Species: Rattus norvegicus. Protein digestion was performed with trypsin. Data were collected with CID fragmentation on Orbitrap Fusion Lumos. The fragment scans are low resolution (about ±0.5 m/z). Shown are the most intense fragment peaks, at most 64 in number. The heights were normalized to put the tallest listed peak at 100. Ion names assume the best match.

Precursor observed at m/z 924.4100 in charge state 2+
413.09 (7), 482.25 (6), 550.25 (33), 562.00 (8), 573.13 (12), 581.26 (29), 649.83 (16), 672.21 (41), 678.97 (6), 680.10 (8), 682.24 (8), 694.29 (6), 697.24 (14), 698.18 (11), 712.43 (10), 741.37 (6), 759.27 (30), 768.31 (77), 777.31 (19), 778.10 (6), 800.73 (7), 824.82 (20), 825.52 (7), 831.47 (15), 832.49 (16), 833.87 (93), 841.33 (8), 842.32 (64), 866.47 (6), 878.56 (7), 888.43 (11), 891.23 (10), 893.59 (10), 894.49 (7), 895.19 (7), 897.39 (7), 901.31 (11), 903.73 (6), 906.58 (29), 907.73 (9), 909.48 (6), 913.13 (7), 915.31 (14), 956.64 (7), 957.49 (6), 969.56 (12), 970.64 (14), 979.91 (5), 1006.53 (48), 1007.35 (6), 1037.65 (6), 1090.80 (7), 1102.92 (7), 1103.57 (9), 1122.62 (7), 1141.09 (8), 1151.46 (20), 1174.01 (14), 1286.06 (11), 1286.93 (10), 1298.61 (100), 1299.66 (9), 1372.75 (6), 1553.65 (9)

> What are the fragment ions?
550.25 (y5) | 682.24 (b3) | 697.24 (y6) | 842.32 (b4) | 909.48 (y8) | 915.31 (p-18^2+) | 1006.53 (y9) | 1007.35 (y9 isotope) | 1151.46 (b7) | 1298.61 (b8) | 1299.66 (b8 isotope) | 1553.65 (b11)

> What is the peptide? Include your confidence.
(+229.16)-EC(+57.02)YC(+57.02)PPDFPSALY
Est. probability: 99%